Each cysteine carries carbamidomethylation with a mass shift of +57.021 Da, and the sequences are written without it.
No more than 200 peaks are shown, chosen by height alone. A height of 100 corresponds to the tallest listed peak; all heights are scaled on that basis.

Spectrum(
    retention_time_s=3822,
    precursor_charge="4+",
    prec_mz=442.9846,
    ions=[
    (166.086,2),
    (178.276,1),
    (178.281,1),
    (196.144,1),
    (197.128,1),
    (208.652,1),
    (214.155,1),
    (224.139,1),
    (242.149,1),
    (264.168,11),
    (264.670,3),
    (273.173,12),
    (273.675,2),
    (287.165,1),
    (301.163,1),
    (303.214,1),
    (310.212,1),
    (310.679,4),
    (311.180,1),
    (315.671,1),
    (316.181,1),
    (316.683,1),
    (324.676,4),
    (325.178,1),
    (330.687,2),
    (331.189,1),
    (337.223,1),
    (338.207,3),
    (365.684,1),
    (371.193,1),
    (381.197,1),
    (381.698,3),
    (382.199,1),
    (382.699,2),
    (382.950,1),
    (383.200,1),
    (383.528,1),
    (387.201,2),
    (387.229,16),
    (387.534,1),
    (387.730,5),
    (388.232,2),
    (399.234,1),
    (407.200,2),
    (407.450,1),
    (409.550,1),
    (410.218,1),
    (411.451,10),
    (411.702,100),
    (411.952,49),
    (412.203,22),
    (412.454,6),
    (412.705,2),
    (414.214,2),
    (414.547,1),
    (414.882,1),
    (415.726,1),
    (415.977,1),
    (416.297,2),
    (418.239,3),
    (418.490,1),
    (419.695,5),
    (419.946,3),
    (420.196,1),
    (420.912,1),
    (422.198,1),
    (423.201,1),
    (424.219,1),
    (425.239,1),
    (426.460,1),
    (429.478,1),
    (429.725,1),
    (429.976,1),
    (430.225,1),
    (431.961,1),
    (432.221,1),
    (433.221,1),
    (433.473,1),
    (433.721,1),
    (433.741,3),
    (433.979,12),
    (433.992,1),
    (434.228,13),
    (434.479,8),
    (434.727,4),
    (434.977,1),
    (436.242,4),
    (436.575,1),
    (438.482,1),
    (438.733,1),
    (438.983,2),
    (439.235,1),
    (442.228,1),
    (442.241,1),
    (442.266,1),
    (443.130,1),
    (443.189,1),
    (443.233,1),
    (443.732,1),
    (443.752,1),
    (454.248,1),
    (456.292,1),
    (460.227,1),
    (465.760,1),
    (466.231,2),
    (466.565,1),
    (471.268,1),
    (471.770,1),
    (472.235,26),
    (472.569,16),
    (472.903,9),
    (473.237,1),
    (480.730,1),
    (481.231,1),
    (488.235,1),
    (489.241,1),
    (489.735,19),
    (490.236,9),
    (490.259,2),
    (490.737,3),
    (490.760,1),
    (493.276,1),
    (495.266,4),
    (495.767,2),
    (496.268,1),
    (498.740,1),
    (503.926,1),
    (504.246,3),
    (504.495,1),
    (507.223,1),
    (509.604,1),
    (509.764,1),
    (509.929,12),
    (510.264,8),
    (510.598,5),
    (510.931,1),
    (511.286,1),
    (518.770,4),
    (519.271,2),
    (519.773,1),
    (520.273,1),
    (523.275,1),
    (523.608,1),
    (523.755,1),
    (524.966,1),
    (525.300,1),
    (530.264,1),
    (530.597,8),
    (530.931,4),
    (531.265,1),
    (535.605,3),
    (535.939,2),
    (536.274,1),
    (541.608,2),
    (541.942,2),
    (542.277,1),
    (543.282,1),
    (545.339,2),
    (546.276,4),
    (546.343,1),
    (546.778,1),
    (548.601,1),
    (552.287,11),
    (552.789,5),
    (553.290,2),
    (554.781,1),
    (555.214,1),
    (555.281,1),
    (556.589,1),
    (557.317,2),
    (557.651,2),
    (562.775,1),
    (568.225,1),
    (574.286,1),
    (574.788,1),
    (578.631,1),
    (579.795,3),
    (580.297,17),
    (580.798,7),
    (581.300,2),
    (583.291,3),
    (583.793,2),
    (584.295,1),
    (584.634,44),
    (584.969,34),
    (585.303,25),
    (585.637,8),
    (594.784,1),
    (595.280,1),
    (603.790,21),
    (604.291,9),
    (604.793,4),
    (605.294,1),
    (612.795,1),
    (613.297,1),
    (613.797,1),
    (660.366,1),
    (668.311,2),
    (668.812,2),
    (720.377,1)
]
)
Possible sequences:
- QLLSSHNTDLDELRK (almost certain, 99%)
Mass error: -1.3 ppm | Matched intensity: 35% | Cleavages seen: 11 of 14 | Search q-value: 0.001 | Protein: TBC1 domain family, member 22B (Tbc1d22b, Q80VE5) | Position in protein: 191-205 | Protein's organism: Mus musculus | Precursor neutral mass: 1767.909 Da
Ion assignments: 303.214 y2, 416.297 y3, 208.652 y3^2, 545.339 y4, 273.173 y4^2, 660.366 y5, 330.687 y5^2, 387.229 y6^2, 495.266 y8^2, 552.287 y9^2, 414.214 y10^3, 472.235 y12^3, 509.929 y13^3, 382.699 y13^4, 242.149 b2, 498.740 b9^2, 612.795 b11^2, 541.608 b14^3, 264.168 y4-18^2, 224.139 b2-18, 337.223 b3-18, 338.207 b3-17, 425.239 b4-17, 511.286 b5-18, 324.676 b6-18^2, 381.698 b7-18^2, 432.221 b8-18^2, 489.735 b9-18^2, 546.276 b10-18^2, 603.790 b11-18^2, 668.311 b12-18^2, 214.155 a2, 438.482 prec-18^4, 399.234 internal ELR, 264.670 y4-18^2 13C, 273.675 y4^2 13C, 325.178 b6-18^2 13C, 331.189 y5^2 13C, 382.199 b7-18^2 13C, 382.950 y13^4 13C, 383.200 y13^4 13C2, 387.730 y6^2 13C, 388.232 y6^2 13C2, 414.547 y10^3 13C, 414.882 y10^3 13C2, 438.733 prec-18^4 13C, 472.569 y12^3 13C, 472.903 y12^3 13C2, 473.237 y12^3 13C3, 490.236 b9-18^2 13C, 490.737 b9-18^2 13C2, 495.767 y8^2 13C, 496.268 y8^2 13C2, 510.264 y13^3 13C, 510.598 y13^3 13C2, 510.931 y13^3 13C3, 541.942 b14^3 13C, 542.277 b14^3 13C2, 546.343 y4 13C, 546.778 b10-18^2 13C, 552.789 y9^2 13C, 553.290 y9^2 13C2, 604.291 b11-18^2 13C, 604.793 b11-18^2 13C2, 605.294 b11-18^2 13C3, 613.297 b11^2 13C, 613.797 b11^2 13C2, 668.812 b12-18^2 13C

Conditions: organism=Mus musculus. Synaptosomes cross-linked with 1 mM DSSO, urea denaturation, DTT/iodoacetamide, Lys-C and trypsin digestion, C18 desalting, SCX fractionation; C18 reversed-phase LC, Orbitrap Fusion CID-MS2-MS3-ETD-MS2. Conditions of this sample: material: hippocampal synaptosomes; treatment: DSSO cross-linking. Protease: trypsin. Data were collected with CID fragmentation on LTQ Orbitrap.